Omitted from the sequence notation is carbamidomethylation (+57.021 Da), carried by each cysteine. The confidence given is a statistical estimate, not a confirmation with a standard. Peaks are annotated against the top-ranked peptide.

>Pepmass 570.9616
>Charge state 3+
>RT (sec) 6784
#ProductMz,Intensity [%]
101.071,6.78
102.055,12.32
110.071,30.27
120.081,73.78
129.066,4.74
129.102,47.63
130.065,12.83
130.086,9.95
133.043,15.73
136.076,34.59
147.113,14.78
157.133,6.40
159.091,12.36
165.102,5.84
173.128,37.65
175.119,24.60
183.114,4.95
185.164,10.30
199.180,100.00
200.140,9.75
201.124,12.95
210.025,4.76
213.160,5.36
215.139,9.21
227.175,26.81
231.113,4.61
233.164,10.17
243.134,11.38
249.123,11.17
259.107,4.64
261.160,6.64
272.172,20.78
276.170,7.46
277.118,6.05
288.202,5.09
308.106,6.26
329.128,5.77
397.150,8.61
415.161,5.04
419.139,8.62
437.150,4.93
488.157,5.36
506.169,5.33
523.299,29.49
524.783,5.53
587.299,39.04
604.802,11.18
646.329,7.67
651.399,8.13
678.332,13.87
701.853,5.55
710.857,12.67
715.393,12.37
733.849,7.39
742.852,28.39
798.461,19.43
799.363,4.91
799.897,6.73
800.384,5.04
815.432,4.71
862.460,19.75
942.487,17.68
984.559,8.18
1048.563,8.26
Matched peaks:
102.055 → Imm-E
120.081 → Imm-F
133.043 → Imm-C(cam)
175.119 → y1
199.180 → a2
215.139 → int LE-CO
227.175 → b2
243.134 → int LE
249.123 → int EF-CO
259.107 → int EF-H2O
272.172 → y2
276.170 → int FK
277.118 → int EF
308.106 → int FC
419.139 → int EFC-H2O
437.150 → int EFC
523.299 → y5-CH4SO
524.783 → y9^2+
587.299 → y5
604.802 → y10^2+
678.332 → y11^2+
710.857 → y12-CH4SO^2+
715.393 → y6
733.849 → y12-H2O^2+
742.852 → y12^2+
798.461 → y7-CH4SO
862.460 → y7
984.559 → y9-CH4SO
1048.563 → y9
Potential peptides: {"LLEFCSVFKPAM[+15.9949]PR": 0.99}
Monoisotopic mass: 1709.8633 Da
Matched intensity: 59%
Bonds covered: 9 of 13
Protein: Cyclin-H (CCNH, P51946)
Location: 64-77
Protein's organism: Homo sapiens
Measured neutral mass: 1709.863 Da

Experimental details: Species: Homo sapiens. Peptides were produced with trypsin as the protease. Fragment ions were generated by HCD.